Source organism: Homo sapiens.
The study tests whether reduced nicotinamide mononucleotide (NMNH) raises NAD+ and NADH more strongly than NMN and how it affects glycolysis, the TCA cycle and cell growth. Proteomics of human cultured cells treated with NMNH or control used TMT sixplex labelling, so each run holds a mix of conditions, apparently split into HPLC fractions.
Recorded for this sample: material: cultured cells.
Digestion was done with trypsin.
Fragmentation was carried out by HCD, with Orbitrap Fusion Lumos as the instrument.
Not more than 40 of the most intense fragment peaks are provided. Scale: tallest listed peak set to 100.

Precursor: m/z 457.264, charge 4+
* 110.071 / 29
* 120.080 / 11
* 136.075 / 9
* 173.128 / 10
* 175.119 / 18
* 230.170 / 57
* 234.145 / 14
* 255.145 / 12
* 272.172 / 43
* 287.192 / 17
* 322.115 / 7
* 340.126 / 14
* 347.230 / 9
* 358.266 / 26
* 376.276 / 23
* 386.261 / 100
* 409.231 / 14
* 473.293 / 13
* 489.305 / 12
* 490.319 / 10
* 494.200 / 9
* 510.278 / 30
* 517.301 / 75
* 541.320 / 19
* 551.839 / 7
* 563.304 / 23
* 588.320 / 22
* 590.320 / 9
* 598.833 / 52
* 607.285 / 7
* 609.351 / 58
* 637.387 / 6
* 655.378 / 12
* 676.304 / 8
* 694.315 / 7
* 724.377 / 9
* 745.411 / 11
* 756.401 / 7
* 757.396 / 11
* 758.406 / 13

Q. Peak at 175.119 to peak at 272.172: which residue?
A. Delta = 97.053; match: proline (P) (residue mass 97.053).

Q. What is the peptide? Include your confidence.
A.
#1 [+229.1629]-GVMIN[+0.9840]K[+229.1629]DVTHPR | very high

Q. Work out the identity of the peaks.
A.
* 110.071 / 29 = immonium H
* 120.080 / 11 = unassigned
* 136.075 / 9 = unassigned
* 173.128 / 10 = unassigned
* 175.119 / 18 = y1
* 230.170 / 57 = tag ion
* 234.145 / 14 = unassigned
* 255.145 / 12 = y2-NH3
* 272.172 / 43 = y2
* 287.192 / 17 = b1
* 322.115 / 7 = unassigned
* 340.126 / 14 = unassigned
* 347.230 / 9 = unassigned
* 358.266 / 26 = a2
* 376.276 / 23 = unassigned
* 386.261 / 100 = b2
* 409.231 / 14 = y3
* 473.293 / 13 = int N[+0.9840]K[+229.1629]
* 489.305 / 12 = a3
* 490.319 / 10 = unassigned
* 494.200 / 9 = unassigned
* 510.278 / 30 = y4
* 517.301 / 75 = b3
* 541.320 / 19 = y7^2
* 551.839 / 7 = b6^2
* 563.304 / 23 = unassigned
* 588.320 / 22 = int N[+0.9840]K[+229.1629]D
* 590.320 / 9 = y8-NH3^2
* 598.833 / 52 = y8^2
* 607.285 / 7 = unassigned
* 609.351 / 58 = y5
* 637.387 / 6 = unassigned
* 655.378 / 12 = y9^2
* 676.304 / 8 = unassigned
* 694.315 / 7 = unassigned
* 724.377 / 9 = y6
* 745.411 / 11 = b5
* 756.401 / 7 = unassigned
* 757.396 / 11 = unassigned
* 758.406 / 13 = unassigned

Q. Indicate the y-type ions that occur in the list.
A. y1, y2, y3, y4, y5, y6, y7, y8 and y9.

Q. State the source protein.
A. T-complex protein 1 subunit gamma (CCT3, P49368), residues 217 to 228.